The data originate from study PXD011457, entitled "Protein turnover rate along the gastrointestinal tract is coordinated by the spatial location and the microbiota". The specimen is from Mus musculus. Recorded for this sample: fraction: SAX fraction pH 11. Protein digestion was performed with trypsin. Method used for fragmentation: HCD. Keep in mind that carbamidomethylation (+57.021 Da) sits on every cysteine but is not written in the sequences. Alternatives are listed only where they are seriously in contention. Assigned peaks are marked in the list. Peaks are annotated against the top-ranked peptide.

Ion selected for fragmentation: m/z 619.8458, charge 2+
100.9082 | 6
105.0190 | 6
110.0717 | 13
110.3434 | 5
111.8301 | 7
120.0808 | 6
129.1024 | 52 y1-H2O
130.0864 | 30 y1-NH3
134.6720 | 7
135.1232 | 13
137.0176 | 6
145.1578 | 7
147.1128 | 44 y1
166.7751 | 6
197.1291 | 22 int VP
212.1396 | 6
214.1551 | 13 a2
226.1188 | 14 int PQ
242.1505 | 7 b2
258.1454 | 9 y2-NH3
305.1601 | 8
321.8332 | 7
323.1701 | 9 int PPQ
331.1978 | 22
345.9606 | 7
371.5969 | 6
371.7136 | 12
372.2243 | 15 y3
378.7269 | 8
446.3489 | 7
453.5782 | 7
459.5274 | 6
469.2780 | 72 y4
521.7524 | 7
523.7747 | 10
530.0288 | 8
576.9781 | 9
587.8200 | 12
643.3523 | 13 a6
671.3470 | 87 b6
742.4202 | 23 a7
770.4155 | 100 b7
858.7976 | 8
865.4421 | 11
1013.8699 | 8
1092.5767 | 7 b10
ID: LQRSGEVPPQK
Estimated confidence: high, 99%
Mods: none; Formula: C53H91N17O17; Bond coverage: 5 of 10